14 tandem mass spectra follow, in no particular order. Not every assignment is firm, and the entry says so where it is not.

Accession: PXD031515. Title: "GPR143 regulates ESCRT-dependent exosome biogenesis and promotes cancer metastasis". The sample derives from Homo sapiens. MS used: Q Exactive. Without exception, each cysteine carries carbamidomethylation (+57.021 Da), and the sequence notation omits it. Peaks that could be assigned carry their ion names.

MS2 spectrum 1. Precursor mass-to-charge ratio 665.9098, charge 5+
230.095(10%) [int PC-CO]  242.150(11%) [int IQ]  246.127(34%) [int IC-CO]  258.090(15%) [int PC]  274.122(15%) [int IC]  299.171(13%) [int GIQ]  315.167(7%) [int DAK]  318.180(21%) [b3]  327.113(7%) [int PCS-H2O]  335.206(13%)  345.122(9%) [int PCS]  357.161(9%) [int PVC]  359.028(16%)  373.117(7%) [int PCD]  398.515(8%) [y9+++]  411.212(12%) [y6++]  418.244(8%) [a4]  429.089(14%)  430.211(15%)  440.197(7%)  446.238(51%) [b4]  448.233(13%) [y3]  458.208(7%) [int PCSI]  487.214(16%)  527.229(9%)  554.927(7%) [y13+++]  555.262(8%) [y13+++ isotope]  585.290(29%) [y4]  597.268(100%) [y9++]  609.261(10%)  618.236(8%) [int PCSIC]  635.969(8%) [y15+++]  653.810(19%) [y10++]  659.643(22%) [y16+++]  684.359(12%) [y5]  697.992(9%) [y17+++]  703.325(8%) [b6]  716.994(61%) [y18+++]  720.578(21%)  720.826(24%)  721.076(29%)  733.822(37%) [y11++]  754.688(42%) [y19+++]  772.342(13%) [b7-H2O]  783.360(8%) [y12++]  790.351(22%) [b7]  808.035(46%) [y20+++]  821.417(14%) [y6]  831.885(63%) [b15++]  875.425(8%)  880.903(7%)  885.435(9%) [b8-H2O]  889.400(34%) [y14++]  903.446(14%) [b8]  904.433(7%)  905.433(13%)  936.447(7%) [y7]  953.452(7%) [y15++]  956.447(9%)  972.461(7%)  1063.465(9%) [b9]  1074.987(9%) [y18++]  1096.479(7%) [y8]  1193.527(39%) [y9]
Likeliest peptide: FGIQPCSICLGDAKDPVCLPCDHVHCLR as its M+1 isotope
How sure: 0.99
Alternative assignments: -
Species: Homo sapiens
Order not shown by the fragments: F1-I3, P5-C6, C26-R28

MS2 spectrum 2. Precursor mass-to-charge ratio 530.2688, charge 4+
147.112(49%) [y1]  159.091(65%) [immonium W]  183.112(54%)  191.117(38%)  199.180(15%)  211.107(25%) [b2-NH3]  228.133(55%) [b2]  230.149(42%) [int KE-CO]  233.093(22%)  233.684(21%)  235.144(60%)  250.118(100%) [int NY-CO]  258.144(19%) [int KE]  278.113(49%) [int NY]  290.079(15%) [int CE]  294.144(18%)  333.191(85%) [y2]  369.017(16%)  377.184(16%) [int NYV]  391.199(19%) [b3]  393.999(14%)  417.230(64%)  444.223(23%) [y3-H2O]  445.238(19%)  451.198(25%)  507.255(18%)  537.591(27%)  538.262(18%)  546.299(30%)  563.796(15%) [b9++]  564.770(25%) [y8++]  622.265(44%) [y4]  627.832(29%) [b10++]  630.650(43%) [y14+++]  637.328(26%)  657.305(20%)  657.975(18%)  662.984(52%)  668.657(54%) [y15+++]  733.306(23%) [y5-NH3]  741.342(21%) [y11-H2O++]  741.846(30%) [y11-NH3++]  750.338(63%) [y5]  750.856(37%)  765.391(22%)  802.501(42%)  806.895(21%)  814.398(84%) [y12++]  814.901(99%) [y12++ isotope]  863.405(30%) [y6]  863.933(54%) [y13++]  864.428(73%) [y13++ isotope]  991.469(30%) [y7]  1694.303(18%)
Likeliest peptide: LNYVKEELHQLQCEWK as its M+1 isotope
How sure: 0.99
Alternative assignments: -
Species: Homo sapiens
Order not shown by the fragments: K5-L8, C13-E14

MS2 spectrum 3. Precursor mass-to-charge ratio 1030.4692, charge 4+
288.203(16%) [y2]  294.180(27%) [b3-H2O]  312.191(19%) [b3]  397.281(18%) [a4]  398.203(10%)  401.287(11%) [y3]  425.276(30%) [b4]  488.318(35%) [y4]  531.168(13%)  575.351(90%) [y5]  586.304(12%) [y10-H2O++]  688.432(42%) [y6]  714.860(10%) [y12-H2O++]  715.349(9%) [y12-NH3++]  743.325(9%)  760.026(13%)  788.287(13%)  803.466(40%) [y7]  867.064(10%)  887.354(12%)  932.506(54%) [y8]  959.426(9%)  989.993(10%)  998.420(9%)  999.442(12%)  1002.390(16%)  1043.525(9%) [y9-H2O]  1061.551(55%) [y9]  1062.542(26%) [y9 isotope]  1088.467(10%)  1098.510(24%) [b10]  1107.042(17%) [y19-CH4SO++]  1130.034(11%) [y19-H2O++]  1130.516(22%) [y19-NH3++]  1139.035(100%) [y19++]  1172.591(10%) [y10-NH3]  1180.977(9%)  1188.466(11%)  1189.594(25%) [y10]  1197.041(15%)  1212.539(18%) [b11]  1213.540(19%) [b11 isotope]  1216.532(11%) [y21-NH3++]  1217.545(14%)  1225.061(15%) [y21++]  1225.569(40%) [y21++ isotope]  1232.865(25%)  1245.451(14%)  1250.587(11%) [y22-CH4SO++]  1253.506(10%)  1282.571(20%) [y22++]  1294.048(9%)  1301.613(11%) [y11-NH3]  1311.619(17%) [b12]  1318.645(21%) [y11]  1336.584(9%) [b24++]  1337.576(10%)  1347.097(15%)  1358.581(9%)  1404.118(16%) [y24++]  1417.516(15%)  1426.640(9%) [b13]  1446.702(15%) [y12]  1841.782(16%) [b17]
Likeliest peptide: LTPLPEDNSMNVDQDGDPSDRM(ox)EVQEQEEDISSLIR as its M+1 isotope
How sure: 0.99
Alternative assignments: -
Species: Homo sapiens
Order not shown by the fragments: L1-P3, P5-M10, G16-D17, P18-V24, I35-R36

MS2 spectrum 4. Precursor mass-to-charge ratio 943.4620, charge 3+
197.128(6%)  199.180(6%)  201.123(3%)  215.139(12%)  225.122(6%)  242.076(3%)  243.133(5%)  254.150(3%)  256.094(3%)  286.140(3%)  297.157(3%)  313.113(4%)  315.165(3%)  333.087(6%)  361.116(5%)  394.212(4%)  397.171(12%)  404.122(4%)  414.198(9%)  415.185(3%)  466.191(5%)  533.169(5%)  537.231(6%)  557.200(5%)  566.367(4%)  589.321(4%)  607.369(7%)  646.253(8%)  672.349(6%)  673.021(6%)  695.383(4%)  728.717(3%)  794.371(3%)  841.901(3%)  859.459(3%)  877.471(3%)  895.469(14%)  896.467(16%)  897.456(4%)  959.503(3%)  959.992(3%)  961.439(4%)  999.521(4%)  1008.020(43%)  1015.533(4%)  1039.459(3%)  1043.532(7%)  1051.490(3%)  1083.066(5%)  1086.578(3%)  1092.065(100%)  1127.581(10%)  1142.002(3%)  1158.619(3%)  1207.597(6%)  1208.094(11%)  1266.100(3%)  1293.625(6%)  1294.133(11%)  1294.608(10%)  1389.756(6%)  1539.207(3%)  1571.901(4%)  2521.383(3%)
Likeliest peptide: unidentified

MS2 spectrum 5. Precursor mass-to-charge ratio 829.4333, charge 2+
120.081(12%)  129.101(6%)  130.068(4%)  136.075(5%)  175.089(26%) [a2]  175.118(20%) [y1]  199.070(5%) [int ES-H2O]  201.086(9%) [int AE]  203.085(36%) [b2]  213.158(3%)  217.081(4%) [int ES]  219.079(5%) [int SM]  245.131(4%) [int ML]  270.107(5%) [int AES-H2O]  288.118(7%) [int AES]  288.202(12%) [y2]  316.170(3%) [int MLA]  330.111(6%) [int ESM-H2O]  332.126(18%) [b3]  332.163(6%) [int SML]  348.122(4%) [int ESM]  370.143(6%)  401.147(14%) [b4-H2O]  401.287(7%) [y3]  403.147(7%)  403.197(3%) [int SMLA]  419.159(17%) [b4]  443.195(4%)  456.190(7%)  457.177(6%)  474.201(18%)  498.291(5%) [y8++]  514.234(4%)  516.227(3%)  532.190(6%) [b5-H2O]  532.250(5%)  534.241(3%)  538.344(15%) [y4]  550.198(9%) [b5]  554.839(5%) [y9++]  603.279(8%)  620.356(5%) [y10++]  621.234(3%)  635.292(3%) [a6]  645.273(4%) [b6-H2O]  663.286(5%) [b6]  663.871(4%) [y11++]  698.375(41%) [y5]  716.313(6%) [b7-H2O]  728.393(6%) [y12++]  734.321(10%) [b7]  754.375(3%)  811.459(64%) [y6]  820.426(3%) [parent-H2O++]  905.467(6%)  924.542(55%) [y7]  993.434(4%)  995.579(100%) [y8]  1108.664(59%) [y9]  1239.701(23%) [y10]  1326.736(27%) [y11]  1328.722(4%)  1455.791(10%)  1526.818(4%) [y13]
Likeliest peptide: MAESMLAILCHILR
How sure: 0.99
Alternative assignments: -
Species: Homo sapiens
Order not shown by the fragments: none

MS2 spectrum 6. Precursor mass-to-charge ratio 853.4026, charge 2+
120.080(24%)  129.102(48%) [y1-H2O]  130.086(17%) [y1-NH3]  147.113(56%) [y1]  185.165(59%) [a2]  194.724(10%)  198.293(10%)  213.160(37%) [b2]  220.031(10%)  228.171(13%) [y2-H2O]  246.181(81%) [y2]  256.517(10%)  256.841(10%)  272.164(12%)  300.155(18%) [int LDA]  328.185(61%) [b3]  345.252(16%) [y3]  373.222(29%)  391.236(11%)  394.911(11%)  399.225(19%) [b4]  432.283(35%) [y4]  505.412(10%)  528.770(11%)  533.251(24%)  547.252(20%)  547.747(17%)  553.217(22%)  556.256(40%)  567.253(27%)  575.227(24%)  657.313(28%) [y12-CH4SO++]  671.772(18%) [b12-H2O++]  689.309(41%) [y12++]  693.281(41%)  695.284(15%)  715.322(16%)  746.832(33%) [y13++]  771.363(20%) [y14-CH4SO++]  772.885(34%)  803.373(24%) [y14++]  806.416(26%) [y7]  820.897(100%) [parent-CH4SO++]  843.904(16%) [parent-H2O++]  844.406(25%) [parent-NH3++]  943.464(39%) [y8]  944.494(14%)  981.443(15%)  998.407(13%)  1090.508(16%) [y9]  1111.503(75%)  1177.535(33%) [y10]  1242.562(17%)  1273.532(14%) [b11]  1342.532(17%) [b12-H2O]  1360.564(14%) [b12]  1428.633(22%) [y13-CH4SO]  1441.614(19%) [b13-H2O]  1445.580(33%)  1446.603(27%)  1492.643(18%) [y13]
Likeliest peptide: VLDAESM(ox)HDCVSVVK as its M+1 isotope
How sure: 0.99
Alternative assignments: -
Species: Homo sapiens
Order not shown by the fragments: D9-V11

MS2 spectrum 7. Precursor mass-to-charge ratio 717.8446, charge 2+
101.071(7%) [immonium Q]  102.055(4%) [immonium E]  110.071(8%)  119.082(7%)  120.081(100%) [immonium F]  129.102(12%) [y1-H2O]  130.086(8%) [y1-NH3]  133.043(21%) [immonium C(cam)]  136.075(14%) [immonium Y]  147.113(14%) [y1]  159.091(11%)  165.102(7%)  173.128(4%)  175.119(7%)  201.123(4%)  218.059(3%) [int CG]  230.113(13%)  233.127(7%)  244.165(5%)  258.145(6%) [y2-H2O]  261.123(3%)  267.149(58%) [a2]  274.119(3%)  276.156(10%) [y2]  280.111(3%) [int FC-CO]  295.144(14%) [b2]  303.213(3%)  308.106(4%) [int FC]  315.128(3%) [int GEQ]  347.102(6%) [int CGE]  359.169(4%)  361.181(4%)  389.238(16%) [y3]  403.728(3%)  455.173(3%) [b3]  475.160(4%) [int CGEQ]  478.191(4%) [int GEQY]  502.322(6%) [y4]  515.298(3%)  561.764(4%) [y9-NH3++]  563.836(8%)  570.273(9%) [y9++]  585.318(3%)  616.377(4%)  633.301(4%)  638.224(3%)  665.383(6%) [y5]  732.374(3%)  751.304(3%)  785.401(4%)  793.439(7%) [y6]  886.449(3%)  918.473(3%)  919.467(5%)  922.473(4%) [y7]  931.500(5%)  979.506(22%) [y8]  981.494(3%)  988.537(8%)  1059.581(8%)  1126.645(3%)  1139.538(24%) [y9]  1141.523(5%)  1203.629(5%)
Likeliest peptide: FFCGEQYILEK as its M+1 isotope
How sure: 0.99
Alternative assignments: -
Species: Homo sapiens
Order not shown by the fragments: none

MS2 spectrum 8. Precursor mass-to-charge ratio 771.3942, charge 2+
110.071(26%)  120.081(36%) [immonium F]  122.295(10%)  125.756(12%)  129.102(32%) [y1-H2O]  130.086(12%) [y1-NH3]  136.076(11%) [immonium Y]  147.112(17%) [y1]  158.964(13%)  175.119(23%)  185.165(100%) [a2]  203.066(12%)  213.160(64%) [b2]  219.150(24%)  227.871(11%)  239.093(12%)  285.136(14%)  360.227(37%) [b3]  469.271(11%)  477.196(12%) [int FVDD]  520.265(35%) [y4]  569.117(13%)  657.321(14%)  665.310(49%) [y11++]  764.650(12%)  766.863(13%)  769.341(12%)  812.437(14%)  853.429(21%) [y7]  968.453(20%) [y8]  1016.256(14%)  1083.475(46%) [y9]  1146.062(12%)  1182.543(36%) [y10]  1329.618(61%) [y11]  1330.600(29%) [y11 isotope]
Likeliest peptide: VIFVDDYAVGCRK
How sure: 0.99
Alternative assignments: -
Species: Homo sapiens
Order not shown by the fragments: V1-I2, Y7-V9, G10-R12

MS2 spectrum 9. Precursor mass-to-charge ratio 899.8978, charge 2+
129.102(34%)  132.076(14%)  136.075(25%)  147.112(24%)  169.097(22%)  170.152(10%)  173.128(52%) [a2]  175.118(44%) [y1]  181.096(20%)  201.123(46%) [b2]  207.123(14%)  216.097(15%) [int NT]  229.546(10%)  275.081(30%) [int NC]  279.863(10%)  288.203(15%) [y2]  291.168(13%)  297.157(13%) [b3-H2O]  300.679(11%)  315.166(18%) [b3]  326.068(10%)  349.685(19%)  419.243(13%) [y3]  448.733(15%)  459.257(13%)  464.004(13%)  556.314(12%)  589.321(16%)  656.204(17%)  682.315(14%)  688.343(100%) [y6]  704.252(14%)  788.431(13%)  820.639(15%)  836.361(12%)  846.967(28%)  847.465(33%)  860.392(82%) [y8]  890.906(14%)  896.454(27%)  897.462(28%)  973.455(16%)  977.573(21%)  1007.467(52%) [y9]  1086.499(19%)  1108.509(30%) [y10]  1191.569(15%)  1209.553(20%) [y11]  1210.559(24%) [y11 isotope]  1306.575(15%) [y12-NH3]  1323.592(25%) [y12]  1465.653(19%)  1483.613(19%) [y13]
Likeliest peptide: SLNCNTTFGDGPDMLR as its M+1 isotope
How sure: 0.99
Alternative assignments: -
Species: Homo sapiens
Order not shown by the fragments: S1-L2, G9-D10, G11-D13

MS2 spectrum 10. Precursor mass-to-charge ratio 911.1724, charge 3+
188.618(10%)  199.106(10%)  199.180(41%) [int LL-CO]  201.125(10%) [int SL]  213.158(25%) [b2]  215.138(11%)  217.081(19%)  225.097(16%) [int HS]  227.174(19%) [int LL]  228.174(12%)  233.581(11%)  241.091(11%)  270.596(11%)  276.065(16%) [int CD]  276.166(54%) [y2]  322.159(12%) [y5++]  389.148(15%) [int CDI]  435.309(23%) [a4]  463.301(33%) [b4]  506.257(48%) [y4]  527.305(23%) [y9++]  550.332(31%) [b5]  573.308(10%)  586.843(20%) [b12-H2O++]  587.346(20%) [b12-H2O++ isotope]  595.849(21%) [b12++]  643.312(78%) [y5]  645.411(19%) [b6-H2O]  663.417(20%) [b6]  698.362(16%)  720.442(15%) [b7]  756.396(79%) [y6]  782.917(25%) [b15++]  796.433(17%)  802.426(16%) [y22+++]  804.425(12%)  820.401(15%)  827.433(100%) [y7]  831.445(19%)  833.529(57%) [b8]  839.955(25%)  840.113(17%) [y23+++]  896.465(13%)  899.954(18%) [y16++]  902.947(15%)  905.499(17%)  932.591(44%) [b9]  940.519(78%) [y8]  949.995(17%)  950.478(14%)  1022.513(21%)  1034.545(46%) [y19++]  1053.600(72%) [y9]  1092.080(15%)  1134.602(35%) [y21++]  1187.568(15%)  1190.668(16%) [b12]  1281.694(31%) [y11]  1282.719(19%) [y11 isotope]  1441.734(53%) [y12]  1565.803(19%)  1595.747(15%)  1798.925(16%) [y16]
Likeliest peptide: VLLHSLGLVGNSVCDILLALHTETR as its M+1 isotope
How sure: 0.99
Alternative assignments: -
Species: Homo sapiens
Order not shown by the fragments: V1-L2, G10-S12, T22-E23, T24-R25

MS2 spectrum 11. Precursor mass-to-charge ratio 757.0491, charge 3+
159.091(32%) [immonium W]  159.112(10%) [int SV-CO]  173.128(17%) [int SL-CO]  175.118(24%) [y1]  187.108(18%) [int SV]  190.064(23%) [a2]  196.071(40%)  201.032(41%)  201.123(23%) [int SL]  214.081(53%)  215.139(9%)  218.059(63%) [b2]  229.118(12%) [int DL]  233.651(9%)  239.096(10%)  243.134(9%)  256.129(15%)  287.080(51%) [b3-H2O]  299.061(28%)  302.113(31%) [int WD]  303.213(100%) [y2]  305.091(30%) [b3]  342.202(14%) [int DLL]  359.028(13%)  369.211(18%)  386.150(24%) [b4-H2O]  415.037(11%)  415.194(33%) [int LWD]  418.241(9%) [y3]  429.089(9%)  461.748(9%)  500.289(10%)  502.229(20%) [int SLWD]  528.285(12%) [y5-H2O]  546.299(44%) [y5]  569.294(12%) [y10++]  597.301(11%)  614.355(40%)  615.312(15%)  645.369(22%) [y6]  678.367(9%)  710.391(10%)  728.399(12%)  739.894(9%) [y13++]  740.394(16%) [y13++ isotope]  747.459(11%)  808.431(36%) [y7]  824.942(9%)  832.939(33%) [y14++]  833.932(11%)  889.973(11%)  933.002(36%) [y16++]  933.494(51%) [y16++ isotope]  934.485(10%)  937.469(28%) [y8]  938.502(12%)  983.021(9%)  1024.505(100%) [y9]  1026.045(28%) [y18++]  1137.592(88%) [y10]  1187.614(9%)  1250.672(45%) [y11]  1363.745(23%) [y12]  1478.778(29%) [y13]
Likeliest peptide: GCSVSLWDLLLSEYVGADKR as its M+1 isotope
How sure: 0.99
Alternative assignments: -
Species: Homo sapiens
Order not shown by the fragments: G1-C2, S5-L6, G16-A17

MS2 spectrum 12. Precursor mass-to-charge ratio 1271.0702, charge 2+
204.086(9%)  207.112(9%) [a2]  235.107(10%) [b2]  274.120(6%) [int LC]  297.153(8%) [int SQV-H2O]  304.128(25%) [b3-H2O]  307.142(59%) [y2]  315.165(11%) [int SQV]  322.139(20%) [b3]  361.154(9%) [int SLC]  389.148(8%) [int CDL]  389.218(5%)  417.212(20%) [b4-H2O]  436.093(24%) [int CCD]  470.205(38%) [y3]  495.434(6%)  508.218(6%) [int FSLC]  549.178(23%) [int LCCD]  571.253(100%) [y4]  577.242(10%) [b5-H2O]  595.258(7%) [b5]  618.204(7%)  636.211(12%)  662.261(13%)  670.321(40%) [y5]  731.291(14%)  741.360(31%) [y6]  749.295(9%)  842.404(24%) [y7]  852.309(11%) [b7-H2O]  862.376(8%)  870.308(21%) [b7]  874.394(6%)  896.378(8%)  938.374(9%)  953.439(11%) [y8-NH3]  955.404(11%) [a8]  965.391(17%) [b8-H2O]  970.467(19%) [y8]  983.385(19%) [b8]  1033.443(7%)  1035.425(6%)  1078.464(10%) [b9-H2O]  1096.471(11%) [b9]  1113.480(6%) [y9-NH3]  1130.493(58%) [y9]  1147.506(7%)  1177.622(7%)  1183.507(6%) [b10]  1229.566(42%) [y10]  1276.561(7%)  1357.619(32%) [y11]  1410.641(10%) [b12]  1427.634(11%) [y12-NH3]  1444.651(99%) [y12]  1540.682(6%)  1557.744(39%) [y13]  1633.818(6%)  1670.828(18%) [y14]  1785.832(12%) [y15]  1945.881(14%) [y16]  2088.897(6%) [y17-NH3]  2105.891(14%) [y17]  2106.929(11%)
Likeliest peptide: SFSLCCDLLSQVCQTAVTYCK as its M+1 isotope
How sure: 0.99
Alternative assignments: -
Species: Homo sapiens
Order not shown by the fragments: S1-F2, C20-K21

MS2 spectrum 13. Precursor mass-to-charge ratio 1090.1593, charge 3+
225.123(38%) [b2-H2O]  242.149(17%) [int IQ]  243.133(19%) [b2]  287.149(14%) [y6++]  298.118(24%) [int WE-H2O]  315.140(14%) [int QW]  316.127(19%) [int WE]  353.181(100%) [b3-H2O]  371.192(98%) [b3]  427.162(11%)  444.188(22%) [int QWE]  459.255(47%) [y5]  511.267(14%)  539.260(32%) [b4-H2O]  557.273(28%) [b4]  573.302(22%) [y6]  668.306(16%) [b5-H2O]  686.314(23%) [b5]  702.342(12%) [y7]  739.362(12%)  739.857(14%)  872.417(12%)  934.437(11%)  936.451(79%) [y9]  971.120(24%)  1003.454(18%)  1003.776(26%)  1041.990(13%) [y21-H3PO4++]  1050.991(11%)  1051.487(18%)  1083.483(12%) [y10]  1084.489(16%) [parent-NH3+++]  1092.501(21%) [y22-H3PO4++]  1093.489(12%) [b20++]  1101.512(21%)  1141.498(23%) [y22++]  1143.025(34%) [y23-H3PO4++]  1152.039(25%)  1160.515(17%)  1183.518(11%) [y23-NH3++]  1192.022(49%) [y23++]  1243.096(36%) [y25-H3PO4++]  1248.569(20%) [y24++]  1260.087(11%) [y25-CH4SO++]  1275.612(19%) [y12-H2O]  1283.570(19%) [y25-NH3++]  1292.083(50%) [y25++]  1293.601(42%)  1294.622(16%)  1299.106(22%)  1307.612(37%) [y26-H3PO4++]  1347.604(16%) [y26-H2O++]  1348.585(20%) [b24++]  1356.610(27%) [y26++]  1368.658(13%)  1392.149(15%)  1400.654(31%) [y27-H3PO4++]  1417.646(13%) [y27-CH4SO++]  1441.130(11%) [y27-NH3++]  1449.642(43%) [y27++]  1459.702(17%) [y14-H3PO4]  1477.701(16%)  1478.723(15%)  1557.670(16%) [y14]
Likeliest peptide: EIQWESLTTSAAEGAHPS(ph)PLM(ox)PHENPASGK
How sure: 0.45
Alternative assignments: EIQWESLTTS(ph)AAEGAHPSPLM(ox)PHENPASGK 0.30; EIQWESLTT(ph)SAAEGAHPSPLM(ox)PHENPASGK 0.20
The peaks do not settle the modification site.
Species: Homo sapiens

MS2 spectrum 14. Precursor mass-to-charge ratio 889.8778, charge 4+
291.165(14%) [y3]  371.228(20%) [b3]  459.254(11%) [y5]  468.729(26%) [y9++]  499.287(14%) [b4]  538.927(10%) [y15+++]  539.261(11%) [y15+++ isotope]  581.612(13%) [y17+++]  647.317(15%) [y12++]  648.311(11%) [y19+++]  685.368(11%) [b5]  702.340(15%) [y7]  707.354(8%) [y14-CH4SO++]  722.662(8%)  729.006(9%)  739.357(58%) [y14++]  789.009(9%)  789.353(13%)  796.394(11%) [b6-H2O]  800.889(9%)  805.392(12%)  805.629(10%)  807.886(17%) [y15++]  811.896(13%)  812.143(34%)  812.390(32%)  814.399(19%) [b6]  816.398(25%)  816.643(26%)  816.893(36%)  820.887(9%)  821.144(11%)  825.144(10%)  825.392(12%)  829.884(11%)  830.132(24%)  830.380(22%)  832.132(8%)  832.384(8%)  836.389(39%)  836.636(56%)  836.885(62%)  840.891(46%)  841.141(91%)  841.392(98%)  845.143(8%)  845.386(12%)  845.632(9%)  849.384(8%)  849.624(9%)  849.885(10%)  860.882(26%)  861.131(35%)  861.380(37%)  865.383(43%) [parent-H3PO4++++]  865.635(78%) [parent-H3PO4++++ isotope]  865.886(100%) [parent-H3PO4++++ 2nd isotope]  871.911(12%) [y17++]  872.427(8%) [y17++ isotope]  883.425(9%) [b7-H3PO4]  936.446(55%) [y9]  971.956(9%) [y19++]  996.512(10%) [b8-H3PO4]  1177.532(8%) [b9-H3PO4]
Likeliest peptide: KEIQWES(ph)LT(ph)TS(ph)AAEGAHPSPLM(ox)PHENPASGK
How sure: 0.40
Alternative assignments: KEIQWES(ph)LTT(ph)S(ph)AAEGAHPSPLM(ox)PHENPASGK 0.25; KEIQWES(ph)LT(ph)T(ph)SAAEGAHPSPLM(ox)PHENPASGK 0.25; KEIQWESLT(ph)T(ph)S(ph)AAEGAHPSPLM(ox)PHENPASGK 0.05
The peaks do not settle the modification site.
Species: Homo sapiens